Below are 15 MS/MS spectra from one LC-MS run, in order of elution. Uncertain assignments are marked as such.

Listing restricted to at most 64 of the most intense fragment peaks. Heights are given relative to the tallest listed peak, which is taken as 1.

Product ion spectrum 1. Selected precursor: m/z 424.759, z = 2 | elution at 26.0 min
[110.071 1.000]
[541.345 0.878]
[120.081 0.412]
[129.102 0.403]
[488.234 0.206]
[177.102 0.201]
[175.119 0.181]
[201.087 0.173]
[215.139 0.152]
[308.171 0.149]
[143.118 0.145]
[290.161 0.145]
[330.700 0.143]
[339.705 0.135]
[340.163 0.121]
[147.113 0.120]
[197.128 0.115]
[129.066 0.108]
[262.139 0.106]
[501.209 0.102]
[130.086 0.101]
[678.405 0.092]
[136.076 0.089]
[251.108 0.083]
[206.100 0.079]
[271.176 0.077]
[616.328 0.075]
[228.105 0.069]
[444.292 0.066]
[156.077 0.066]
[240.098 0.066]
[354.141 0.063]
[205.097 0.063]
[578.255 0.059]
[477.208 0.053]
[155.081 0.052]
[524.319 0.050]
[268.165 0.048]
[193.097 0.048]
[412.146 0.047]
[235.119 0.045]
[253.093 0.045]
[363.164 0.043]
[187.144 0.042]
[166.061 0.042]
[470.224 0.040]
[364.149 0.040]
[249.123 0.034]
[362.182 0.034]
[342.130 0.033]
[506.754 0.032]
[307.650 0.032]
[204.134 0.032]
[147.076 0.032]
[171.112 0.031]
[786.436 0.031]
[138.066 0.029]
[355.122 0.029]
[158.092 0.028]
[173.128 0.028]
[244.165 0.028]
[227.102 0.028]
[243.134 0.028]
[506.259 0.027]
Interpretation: AVHPGIVR
Certainty: 0.90
Molecular formula: C38H65N13O9 | From protein: Retinol dehydrogenase 12 (RDH12, P59837)
Explained peaks:
175.119 → y1
444.292 → y4
541.345 → y5
271.176 → y5++
678.405 → y6
339.705 → y6++
171.112 → b2
308.171 → b3
158.092 → y1-NH3
524.319 → y5-NH3
290.161 → b3-H2O
143.118 → a2
155.081 → PG internal
235.119 → HP internal
268.165 → PGI internal
110.071 → imm(H)

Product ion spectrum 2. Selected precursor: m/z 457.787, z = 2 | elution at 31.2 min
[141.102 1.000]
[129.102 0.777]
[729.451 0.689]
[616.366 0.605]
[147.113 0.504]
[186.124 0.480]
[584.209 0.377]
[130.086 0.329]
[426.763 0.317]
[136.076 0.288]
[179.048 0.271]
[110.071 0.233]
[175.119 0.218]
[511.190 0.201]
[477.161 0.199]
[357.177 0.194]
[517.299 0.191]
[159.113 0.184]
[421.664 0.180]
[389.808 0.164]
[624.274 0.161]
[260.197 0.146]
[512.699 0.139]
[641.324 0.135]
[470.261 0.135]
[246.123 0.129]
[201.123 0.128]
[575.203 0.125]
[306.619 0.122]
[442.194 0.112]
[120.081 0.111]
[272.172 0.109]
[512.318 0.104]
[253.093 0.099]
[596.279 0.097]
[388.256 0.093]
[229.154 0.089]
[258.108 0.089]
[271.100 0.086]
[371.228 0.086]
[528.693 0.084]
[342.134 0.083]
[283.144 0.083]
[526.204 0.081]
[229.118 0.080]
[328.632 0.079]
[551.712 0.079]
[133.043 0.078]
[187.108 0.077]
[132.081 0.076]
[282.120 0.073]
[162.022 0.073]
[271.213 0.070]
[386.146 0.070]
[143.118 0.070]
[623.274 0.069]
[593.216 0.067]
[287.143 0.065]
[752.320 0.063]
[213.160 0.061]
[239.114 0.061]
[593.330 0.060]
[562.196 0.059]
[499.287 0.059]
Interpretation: (cam)-KLVEQLK
Certainty: 0.85
Close rivals: K(cam)LVEQLK [0.05]
Positional isomers that this scan does not fully resolve.
Molecular formula: C41H75N11O12
Explained peaks (first sequence):
147.113 → y1
260.197 → y2
388.256 → y3
517.299 → y4
616.366 → y5
729.451 → y6
186.124 → b1
129.102 → y1-H2O
130.086 → y1-NH3
371.228 → y3-NH3
499.287 → y4-H2O
271.213 → a2
357.177 → VEQ internal
470.261 → LVEQ internal

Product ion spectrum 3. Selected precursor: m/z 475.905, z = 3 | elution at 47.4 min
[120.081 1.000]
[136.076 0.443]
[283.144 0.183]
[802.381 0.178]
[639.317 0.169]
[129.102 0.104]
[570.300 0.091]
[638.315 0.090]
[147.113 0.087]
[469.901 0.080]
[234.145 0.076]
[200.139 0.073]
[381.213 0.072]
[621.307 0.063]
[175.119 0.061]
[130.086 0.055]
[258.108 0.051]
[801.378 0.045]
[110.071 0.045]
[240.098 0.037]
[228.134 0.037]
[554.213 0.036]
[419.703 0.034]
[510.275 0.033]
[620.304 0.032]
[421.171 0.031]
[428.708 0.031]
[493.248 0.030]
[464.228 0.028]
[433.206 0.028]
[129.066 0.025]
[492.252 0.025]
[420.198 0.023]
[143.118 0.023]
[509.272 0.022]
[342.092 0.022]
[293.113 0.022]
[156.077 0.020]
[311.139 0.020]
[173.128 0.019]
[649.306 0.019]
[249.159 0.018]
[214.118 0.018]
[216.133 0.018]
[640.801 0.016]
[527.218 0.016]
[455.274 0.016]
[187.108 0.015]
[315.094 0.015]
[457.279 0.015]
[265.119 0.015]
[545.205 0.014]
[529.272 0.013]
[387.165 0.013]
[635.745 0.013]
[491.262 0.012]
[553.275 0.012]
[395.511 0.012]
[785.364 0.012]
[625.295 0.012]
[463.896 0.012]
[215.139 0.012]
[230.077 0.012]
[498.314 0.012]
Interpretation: RAVAGDASESALLK plus a calcium ion in place of two protons (+37.947 Da), site not determined
Certainty: 0.40
Close rivals: none of these [0.60]
Explained peaks:
147.113 → y1
785.364 → y7
428.708 → y8++
455.274 → b5
570.300 → b6
527.218 → b11++
129.102 → y1-H2O
130.086 → y1-NH3
419.703 → y8-H2O++
420.198 → y8-NH3++
553.275 → b6-NH3
469.901 → precursor-H2O+++

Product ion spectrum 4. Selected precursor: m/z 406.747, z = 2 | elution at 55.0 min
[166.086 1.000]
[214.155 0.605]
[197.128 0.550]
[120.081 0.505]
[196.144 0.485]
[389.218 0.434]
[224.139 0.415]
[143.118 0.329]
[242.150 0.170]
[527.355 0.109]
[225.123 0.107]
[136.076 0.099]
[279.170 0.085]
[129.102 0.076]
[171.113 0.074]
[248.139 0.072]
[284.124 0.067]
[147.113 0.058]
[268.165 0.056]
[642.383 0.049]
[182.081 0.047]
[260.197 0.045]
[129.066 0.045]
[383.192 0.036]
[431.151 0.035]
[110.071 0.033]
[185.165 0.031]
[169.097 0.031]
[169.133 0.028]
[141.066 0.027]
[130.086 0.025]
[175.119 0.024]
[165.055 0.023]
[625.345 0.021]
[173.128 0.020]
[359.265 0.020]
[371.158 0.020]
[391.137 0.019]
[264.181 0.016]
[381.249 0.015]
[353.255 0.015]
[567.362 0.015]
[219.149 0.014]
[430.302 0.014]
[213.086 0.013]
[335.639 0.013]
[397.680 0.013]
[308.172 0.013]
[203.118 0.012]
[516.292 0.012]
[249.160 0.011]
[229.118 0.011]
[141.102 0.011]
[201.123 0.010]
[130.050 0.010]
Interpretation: GLDPAVIK
Certainty: 0.90
Molecular formula: C37H65N9O11 | From protein: Heat shock 70 kDa protein 12A (HSPA12A, A0AAA9RXG1)
Explained peaks:
147.113 → y1
260.197 → y2
359.265 → y3
430.302 → y4
527.355 → y5
264.181 → y5++
642.383 → y6
171.113 → b2
383.192 → b4
129.102 → y1-H2O
130.086 → y1-NH3
143.118 → a2

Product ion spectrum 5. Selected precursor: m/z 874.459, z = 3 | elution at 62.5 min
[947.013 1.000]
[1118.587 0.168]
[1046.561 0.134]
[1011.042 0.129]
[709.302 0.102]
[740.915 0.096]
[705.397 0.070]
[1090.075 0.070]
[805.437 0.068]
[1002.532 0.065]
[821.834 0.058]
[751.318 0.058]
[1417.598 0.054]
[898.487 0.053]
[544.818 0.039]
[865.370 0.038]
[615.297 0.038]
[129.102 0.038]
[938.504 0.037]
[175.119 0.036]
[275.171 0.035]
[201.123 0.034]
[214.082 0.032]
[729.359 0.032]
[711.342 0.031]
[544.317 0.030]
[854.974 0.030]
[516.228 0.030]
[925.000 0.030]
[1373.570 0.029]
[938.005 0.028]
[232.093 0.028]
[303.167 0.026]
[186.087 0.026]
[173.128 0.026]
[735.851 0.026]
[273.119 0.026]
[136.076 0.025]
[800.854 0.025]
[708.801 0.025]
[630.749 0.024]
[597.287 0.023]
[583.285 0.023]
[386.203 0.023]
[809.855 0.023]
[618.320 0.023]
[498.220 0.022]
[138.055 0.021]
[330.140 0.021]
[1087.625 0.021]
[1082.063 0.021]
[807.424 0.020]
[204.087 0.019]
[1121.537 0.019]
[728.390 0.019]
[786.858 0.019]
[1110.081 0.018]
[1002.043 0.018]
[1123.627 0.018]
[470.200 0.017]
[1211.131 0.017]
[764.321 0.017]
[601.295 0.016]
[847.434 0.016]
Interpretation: LSGQGSAQPSVEAPATPRPTATQLTR
Certainty: 0.90
Molecular formula: C110H185N35O39 | From protein: Mitochondrial glutamate carrier 1 (SLC25A22, Q08DK4)
Explained peaks:
175.119 → y1
705.397 → y13++
740.915 → y14++
805.437 → y15++
854.974 → y16++
898.487 → y17++
947.013 → y18++
1011.042 → y19++
1046.561 → y20++
1090.075 → y21++
1118.587 → y22++
1211.131 → y24++
201.123 → b2
386.203 → b4
601.295 → b7
729.359 → b8
1123.627 → y10-NH3
938.005 → y18-H2O++
938.504 → y18-NH3++
1002.043 → y19-H2O++
1002.532 → y19-NH3++
1110.081 → y22-NH3++
583.285 → b7-H2O
711.342 → b8-H2O
173.128 → a2
186.087 → GQ internal
273.119 → SGQ internal
330.140 → SGQG internal

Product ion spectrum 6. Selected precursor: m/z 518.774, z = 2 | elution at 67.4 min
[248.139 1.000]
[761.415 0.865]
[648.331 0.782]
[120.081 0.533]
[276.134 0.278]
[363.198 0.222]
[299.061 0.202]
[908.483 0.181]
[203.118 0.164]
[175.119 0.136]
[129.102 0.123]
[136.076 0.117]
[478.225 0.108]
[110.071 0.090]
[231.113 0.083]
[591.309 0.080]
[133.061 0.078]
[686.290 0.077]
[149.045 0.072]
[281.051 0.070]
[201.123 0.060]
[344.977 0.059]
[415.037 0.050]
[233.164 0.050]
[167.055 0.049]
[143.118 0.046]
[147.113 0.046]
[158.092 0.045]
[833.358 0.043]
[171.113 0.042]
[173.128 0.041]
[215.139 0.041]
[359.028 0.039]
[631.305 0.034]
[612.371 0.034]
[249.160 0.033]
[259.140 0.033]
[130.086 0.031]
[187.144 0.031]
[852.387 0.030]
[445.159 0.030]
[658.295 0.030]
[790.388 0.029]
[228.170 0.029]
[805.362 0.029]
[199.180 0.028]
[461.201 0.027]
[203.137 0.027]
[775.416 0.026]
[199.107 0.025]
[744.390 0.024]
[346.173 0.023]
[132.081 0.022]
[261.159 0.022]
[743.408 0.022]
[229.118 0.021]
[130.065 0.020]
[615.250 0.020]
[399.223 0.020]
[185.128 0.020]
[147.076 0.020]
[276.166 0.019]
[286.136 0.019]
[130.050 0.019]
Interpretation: (cam)-AFLGIDSTR
Certainty: 0.85
Close rivals: none of these [0.15]
Molecular formula: C45H73N13O15 | From protein: Retinal-specific phospholipid-transporting ATPase ABCA4 (ABCA4, F1MWM0)
Explained peaks:
175.119 → y1
276.166 → y2
363.198 → y3
478.225 → y4
591.309 → y5
648.331 → y6
761.415 → y7
908.483 → y8
276.134 → b2
158.092 → y1-NH3
259.140 → y2-NH3
346.173 → y3-NH3
461.201 → y4-NH3
631.305 → y6-NH3
743.408 → y7-H2O
744.390 → y7-NH3
248.139 → a2
143.118 → LG-CO internal
171.113 → LG internal
201.123 → ID-CO internal
229.118 → ID internal
233.164 → FL-CO internal
261.159 → FL internal
399.223 → LGID internal
120.081 → imm(F)

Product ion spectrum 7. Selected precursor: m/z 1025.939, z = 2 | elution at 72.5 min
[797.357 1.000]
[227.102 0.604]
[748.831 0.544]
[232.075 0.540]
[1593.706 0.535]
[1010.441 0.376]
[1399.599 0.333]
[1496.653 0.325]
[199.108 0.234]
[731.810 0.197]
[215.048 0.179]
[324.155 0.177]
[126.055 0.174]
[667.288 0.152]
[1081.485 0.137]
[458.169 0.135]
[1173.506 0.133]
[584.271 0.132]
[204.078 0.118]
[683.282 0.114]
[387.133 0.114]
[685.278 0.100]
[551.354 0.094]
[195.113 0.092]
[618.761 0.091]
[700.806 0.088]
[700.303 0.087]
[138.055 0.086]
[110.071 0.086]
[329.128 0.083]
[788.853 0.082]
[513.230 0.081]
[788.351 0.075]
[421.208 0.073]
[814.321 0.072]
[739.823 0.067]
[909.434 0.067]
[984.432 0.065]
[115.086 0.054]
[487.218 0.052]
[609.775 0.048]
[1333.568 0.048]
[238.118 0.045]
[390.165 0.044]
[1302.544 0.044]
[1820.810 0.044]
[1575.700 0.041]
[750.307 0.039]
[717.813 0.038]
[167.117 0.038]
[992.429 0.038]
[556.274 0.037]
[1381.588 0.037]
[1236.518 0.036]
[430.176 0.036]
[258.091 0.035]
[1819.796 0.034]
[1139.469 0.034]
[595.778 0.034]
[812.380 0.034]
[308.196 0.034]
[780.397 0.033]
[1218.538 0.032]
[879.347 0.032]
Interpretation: AC(cam)PEPPPEYPVEGDHDEL
Certainty: 0.99
Molecular formula: C89H127N21O33S | From protein: Glucosidase 2 subunit beta (PRKCSH, Q28034)
Explained peaks:
513.230 → y4
685.278 → y6
814.321 → y7
1010.441 → y9
1173.506 → y10
1302.544 → y11
1399.599 → y12
700.303 → y12++
1496.653 → y13
748.831 → y13++
1593.706 → y14
797.357 → y14++
1819.796 → y16
232.075 → b2
329.128 → b3
458.169 → b4
992.429 → y9-H2O
1381.588 → y12-H2O
739.823 → y13-H2O++
1575.700 → y14-H2O
788.351 → y14-H2O++
204.078 → a2
430.176 → a4
167.117 → PP-CO internal
195.113 → PP internal
199.108 → PE-CO internal
227.102 → PE internal
258.091 → C(cam)P internal
324.155 → PEP internal
387.133 → C(cam)PE internal
390.165 → PEY internal
421.208 → PEPP internal
487.218 → PPEY internal
584.271 → PPPEY internal
110.071 → imm(H)
700.806 → y12++ isotope
788.853 → y14-H2O++ isotope
1820.810 → y16 isotope

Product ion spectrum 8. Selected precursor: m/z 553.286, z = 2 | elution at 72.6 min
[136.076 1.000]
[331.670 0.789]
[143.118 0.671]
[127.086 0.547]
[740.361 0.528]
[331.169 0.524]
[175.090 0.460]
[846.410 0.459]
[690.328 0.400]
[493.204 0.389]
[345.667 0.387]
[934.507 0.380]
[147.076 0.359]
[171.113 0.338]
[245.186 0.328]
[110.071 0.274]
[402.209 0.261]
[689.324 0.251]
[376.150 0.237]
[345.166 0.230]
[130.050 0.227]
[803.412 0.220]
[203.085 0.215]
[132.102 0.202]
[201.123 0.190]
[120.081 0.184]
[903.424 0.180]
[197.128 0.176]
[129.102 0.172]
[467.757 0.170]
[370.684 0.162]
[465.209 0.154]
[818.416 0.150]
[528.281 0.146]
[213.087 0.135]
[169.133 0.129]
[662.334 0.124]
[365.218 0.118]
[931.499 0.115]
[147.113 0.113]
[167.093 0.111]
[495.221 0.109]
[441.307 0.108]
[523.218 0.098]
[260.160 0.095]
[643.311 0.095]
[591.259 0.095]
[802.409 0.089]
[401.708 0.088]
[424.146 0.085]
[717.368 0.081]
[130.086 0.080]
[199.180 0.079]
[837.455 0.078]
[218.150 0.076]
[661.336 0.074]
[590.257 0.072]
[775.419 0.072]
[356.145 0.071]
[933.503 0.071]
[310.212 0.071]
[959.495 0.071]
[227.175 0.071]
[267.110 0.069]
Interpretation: RNEFLGELQ
Certainty: 0.35
Close rivals: none of these [0.65]
Explained peaks:
147.076 → y1
260.160 → y2
717.368 → b6
846.410 → b7
959.495 → b8
130.050 → y1-NH3
818.416 → a7
931.499 → a8
120.081 → imm(F)

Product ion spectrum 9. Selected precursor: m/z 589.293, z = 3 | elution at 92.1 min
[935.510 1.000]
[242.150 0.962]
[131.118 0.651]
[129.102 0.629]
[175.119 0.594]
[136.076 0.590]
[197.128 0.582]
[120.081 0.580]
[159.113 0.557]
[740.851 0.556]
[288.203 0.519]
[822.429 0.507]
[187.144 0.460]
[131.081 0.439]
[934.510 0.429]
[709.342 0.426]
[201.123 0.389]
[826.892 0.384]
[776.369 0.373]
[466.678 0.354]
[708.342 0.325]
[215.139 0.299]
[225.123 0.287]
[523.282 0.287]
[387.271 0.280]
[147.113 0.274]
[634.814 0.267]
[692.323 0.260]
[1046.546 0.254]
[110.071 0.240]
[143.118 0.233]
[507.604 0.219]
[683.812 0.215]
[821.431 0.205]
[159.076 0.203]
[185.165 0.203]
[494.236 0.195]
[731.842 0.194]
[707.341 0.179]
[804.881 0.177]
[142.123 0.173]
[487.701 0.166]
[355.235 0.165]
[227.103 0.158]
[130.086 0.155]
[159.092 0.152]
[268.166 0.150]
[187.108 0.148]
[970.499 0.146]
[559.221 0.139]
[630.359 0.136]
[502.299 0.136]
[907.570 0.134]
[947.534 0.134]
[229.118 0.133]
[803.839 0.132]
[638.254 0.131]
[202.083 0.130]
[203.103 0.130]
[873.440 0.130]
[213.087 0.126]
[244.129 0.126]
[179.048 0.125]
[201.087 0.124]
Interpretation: none found

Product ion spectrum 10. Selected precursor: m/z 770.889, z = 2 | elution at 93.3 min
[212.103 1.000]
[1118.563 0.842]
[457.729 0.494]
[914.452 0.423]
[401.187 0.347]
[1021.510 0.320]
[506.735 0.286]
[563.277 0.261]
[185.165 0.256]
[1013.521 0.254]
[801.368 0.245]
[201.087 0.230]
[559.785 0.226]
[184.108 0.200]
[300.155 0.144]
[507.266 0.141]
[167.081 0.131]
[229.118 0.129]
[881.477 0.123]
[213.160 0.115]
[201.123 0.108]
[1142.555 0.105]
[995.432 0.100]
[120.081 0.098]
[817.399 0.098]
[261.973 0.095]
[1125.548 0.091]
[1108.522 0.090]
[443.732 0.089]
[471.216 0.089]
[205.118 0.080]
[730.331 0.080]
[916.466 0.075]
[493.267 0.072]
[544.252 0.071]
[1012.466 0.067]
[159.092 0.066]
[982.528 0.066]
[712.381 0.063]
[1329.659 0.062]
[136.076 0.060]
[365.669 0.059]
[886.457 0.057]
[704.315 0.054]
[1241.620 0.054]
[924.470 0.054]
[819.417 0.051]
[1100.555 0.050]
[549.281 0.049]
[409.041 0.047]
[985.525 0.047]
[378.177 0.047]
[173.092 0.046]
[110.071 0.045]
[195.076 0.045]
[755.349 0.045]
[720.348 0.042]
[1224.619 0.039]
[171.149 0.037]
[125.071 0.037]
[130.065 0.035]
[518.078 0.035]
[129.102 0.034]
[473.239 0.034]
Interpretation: AEVVC(cam)TPVEFVYK
Certainty: 0.80
Close rivals: none of these [0.20]
Explained peaks:
881.477 → y7
982.528 → y8
1142.555 → y9
1241.620 → y10
201.087 → b2
300.155 → b3
129.102 → y1-H2O
173.092 → a2
120.081 → imm(F)
136.076 → imm(Y)

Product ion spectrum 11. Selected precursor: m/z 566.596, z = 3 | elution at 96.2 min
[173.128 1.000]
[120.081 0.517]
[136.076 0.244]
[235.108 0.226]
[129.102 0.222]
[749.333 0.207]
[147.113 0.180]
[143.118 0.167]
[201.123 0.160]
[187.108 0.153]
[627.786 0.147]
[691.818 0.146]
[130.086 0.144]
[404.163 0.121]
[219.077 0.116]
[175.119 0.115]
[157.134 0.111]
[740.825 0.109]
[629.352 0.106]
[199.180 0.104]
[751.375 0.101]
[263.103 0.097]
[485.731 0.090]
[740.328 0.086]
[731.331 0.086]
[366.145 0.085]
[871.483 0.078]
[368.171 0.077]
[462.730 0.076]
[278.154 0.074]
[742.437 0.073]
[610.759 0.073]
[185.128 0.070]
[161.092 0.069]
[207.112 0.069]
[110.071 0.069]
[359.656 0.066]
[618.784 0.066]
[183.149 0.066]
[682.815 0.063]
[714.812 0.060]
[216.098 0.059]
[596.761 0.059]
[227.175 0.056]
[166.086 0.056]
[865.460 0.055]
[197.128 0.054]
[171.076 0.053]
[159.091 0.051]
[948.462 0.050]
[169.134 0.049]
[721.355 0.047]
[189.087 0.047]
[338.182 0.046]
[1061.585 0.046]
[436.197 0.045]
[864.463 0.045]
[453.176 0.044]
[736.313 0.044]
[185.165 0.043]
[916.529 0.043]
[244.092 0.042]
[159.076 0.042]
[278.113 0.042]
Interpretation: SLDGAPIDAVDQSLMK with a calcium ion in place of two protons (+37.947 Da); the site is not settled
Certainty: 0.40
Close rivals: none of these [0.60]
Explained peaks:
147.113 → y1
278.154 → y2
721.355 → y6
627.786 → y11++
691.818 → y13++
749.333 → y14++
201.123 → b2
129.102 → y1-H2O
130.086 → y1-NH3
618.784 → y11-H2O++
682.815 → y13-H2O++
740.328 → y14-H2O++
740.825 → y14-NH3++
173.128 → a2
244.092 → DGA internal

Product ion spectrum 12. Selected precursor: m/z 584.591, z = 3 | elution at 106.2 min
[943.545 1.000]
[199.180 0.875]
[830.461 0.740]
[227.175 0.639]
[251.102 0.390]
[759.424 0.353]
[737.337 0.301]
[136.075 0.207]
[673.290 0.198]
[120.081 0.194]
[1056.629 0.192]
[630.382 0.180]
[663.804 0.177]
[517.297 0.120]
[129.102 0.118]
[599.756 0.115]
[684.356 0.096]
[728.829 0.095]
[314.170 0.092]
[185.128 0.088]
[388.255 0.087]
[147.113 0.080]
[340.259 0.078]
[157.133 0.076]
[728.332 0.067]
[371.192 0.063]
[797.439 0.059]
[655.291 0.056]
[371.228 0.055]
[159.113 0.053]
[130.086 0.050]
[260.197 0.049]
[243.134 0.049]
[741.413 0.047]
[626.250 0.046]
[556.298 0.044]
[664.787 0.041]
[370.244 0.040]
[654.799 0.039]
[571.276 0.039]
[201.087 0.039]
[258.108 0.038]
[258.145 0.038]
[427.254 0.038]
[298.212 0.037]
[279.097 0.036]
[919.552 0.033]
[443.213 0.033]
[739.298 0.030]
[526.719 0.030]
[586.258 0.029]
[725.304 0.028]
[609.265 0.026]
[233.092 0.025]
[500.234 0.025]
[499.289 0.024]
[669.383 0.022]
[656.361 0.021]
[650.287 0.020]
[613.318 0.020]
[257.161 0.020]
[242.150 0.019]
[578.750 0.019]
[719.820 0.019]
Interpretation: none found

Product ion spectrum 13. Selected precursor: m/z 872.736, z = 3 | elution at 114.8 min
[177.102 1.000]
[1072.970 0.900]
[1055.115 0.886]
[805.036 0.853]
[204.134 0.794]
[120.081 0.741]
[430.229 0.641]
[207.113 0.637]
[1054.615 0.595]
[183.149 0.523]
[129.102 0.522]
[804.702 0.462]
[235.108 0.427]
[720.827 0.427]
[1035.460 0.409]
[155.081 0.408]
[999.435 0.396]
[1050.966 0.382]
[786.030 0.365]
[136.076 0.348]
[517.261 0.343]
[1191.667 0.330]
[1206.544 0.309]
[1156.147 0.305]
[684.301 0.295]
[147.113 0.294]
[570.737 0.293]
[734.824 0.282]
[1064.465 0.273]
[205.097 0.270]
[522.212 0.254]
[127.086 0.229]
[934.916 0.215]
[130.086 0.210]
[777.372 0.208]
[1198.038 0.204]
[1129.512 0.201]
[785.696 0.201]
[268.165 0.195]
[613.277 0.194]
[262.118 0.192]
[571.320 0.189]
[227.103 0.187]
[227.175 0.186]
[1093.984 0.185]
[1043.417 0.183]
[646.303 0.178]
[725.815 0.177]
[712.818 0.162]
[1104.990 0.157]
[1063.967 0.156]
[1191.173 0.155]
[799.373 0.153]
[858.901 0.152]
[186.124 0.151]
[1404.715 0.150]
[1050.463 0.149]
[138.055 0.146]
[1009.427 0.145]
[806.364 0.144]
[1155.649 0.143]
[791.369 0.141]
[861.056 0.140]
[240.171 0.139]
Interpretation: GFGPIFEEQPINTIYPEESPEGK plus a potassium ion in place of a proton (+37.956 Da), site not determined
Certainty: 0.90
From protein: Contactin-1 (CNTN1, Q28106)
Explained peaks:
147.113 → y1
204.134 → y2
430.229 → y4
517.261 → y5
646.303 → y6
1035.460 → y9
934.916 → y16++
999.435 → y17++
1072.970 → y18++
1129.512 → y19++
785.696 → y20+++
1206.544 → y21++
804.702 → y21+++
205.097 → b2
262.118 → b3
1043.417 → b9
129.102 → y1-H2O
130.086 → y1-NH3
186.124 → y2-H2O
1063.967 → y18-H2O++
1064.465 → y18-NH3++
1198.038 → y21-NH3++
177.102 → a2
268.165 → GPI internal
120.081 → imm(F)
136.076 → imm(Y)
786.030 → y20+++ isotope
805.036 → y21+++ isotope

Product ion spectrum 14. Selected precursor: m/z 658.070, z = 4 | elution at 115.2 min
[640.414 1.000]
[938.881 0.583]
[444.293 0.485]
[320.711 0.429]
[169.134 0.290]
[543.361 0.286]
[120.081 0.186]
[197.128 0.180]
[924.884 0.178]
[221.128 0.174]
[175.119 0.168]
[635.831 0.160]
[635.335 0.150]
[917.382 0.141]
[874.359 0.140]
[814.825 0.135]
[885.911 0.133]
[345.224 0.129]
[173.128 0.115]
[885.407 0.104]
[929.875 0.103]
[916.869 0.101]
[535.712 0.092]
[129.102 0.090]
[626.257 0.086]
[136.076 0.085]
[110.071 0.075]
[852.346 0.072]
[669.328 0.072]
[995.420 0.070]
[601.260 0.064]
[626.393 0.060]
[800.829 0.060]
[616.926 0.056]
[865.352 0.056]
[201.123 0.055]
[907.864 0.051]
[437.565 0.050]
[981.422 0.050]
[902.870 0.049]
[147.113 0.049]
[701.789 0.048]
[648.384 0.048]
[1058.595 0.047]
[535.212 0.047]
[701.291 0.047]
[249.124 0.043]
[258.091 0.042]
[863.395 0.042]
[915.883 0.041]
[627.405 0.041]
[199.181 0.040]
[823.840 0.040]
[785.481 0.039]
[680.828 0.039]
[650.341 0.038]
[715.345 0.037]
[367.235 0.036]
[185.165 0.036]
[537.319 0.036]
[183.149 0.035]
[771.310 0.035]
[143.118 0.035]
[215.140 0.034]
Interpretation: TFSHELSDFGLESTTGEIPVVAVR with a potassium ion in place of a proton (+37.956 Da) (unlocalised)
Certainty: 0.40
Close rivals: none of these [0.60]
Explained peaks:
175.119 → y1
345.224 → y3
444.293 → y4
543.361 → y5
640.414 → y6
320.711 → y6++
249.124 → b2
715.345 → b6
701.291 → b12++
874.359 → b16++
938.881 → b17++
995.420 → b18++
865.352 → b16-H2O++
929.875 → b17-H2O++
221.128 → a2
169.134 → PV-CO internal
173.128 → LS-CO internal
197.128 → PV internal
201.123 → LS internal
367.235 → PVVA internal
110.071 → imm(H)
120.081 → imm(F)
701.789 → b12++ isotope

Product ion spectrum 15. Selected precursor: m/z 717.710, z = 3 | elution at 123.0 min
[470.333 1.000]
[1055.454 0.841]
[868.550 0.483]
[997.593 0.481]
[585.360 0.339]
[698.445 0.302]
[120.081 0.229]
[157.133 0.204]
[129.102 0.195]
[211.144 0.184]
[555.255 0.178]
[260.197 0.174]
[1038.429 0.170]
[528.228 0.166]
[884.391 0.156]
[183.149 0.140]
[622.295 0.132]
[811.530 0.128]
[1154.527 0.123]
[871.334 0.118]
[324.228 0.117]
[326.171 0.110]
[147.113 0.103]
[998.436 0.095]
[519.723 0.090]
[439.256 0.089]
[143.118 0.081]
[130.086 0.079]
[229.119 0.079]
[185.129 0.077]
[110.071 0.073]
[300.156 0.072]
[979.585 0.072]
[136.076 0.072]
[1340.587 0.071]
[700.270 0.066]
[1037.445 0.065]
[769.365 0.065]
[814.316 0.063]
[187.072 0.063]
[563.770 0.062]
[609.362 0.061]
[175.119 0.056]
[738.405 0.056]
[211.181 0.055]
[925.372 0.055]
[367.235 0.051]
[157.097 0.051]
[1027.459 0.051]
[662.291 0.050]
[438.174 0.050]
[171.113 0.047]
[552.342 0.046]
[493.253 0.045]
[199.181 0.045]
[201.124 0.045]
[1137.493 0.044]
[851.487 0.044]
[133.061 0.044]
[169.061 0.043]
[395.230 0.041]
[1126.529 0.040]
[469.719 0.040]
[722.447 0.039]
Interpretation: ALGNHEFDNGVEGLIDPLLK
Certainty: 0.99
Molecular formula: C96H151N25O31 | From protein: 5'-nucleotidase (NT5E, Q05927)
Explained peaks:
147.113 → y1
260.197 → y2
470.333 → y4
585.360 → y5
698.445 → y6
811.530 → y7
868.550 → y8
997.593 → y9
185.129 → b2
493.253 → b5
622.295 → b6
769.365 → b7
884.391 → b8
998.436 → b9
1055.454 → b10
528.228 → b10++
1154.527 → b11
1340.587 → b13
129.102 → y1-H2O
130.086 → y1-NH3
979.585 → y9-H2O
1037.445 → b10-H2O
1038.429 → b10-NH3
1137.493 → b11-NH3
662.291 → b13-NH3++
157.133 → a2
1027.459 → a10
1126.529 → a11
143.118 → LG-CO internal
157.097 → GV internal
169.061 → EG-H2O internal
171.113 → LG internal
183.149 → PL-CO internal
187.072 → EG internal
201.124 → VE-CO internal
211.144 → PL internal
229.119 → VE internal
300.156 → EGL internal
324.228 → PLL internal
326.171 → IDP internal
438.174 → GNHE internal
439.256 → LIDP internal
110.071 → imm(H)
120.081 → imm(F)

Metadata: The sample was prepared from Bos taurus. Conditions of this sample: material: rod outer segment membranes. The proteins had been digested by trypsin. Which instrument and fragmentation? Orbitrap Exploris 480 and HCD.